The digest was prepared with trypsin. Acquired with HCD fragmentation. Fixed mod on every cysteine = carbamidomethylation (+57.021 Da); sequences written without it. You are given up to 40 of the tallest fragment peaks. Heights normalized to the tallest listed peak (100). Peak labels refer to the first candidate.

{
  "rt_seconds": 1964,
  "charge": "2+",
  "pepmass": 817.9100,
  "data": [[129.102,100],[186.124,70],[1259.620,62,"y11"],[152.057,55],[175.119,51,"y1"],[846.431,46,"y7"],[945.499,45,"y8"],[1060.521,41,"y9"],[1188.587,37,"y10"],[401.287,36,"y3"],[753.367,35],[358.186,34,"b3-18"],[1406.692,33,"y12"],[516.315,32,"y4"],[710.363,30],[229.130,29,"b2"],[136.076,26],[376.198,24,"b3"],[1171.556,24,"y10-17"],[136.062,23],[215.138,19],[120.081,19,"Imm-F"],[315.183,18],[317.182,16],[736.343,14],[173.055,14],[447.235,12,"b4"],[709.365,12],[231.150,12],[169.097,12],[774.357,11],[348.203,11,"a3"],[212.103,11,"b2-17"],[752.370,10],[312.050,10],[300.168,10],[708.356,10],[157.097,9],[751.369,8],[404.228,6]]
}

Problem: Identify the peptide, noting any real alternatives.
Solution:
- (+43.01)-GKFAQDVSQDDLIR [near certain]